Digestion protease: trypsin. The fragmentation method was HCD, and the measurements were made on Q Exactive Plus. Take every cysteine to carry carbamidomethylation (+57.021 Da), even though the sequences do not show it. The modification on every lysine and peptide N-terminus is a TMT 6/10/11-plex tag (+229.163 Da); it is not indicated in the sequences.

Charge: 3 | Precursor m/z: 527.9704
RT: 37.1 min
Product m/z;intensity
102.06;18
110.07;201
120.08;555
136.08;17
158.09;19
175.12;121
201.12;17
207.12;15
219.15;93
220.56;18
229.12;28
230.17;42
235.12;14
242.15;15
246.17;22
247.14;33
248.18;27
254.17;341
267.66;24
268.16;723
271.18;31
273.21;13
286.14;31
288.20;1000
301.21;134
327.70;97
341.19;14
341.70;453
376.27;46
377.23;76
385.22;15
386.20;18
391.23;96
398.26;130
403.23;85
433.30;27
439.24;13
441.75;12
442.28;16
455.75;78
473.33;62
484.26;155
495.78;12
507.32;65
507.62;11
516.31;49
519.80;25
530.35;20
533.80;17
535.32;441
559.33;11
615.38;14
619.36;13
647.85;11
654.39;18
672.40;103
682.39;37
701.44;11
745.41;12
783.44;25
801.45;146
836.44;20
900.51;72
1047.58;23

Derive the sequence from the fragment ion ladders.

With m/z 527.9704 and charge 3+, the precursor has a neutral mass of 1580.889 Da.

Reading the y ions from the C-terminus, with water plus a proton (19.018) as the start:
y1 175.12: +156.10 = R
y2 288.20: +113.08 = L/I
y3 403.23: +115.03 = maybe D
y4 516.31: +113.08 = L/I
y5 615.38: +99.07 = V
y6 672.40: +57.02 = G
y7 801.45: +129.05 = E
y8 900.51: +99.06 = V
y9 1047.58: +147.07 = F
The gap from the last y ion to the whole peptide (MH+) is 534.32, which corresponds to residues not identified by this step

b ladder as read from the N-terminus, with a proton (1.007) as the base:
b1 301.21: +300.20 = A with the terminal +229.16
b2 398.26: +97.05 = P
b3 535.32: +137.06 = H
b4 682.39: +147.07 = F

Result: APHFVEGVL[gap 115.03]LR, incomplete where a mass is shown. Mass does not tell L from I, so L stands for either.

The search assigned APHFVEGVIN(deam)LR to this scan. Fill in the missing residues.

N(deam) accounts for the 115.03 gap (calc. 115.027).
Whole peptide: calculated 1580.888 Da, measured 1580.889.

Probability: 99%
What each peak is: 102.06 = E immonium; 110.07 = H immonium; 120.08 = F immonium; 158.09 = y_1-NH3; 175.12 = y_1; 201.12 = VE-CO internal; 207.12 = PH-CO internal; 219.15 = FV-CO internal; 229.12 = VE internal; 230.17 = tag ion; 235.12 = PH internal; 247.14 = FV internal; 268.16 = b_3 2+; 271.18 = y_2-NH3; 273.21 = a_1; 286.14 = VEG internal; 288.20 = y_2; 301.21 = b_1; 341.70 = b_4 2+; 385.22 = y_3-H2O; 386.20 = y_3-NH3; 391.23 = b_5 2+; 398.26 = b_2; 403.23 = y_3; 441.75 = y_8-H2O 2+; 455.75 = b_6 2+; 484.26 = b_7 2+; 507.32 = a_3; 516.31 = y_4; 533.80 = b_8 2+; 535.32 = b_3; 615.38 = y_5; 647.85 = b_10 2+; 654.39 = a_4; 672.40 = y_6; 682.39 = b_4; 783.44 = y_7-H2O; 801.45 = y_7; 900.51 = y_8; 1047.58 = y_9